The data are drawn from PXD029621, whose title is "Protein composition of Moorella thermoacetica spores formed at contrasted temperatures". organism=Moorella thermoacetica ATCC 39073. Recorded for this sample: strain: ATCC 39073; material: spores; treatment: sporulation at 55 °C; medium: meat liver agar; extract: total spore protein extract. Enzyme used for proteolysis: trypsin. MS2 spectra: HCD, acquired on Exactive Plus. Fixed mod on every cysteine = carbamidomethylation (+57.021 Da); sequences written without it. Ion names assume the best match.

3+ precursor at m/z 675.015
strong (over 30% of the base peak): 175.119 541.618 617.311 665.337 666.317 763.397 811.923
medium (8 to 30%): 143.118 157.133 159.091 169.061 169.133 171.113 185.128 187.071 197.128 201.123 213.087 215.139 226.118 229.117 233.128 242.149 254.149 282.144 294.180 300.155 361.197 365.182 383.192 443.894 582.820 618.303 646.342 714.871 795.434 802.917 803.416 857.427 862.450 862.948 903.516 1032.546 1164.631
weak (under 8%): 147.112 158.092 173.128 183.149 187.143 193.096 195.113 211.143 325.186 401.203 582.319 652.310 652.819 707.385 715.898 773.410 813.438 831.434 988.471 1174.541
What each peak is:
internal GL-CO 143.118
y1-NH3 158.092
imm. W 159.091
b2-H2O 169.061
internal PV-CO 169.133
internal GL 171.113
y1 175.119
b2 187.071
internal LT-CO 187.143
internal PP 195.113
internal PV 197.128
internal LT 215.139
internal PGA 226.118
internal VPG 254.149
b3-H2O 282.144
internal PPV 294.180
b3 300.155
internal VPGA 325.186
y2 361.197
b4-H2O 383.192
b4 401.203
y4 646.342
y11(2+) 665.337
y12(2+) 714.871
y13(2+) 763.397
y14-H2O(2+) 802.917
y14-NH3(2+) 803.416
y14(2+) 811.923
y15(2+) 862.450
y15(2+)+i 862.948
y7-NH3 988.471
ID: EGLTPPVPGAVPFDREWR, almost certain
Mods: none
Formula: C93H139N25O26
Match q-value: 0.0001
Residues whose order the peaks leave open: E1-G2, P8-D14, R15-E16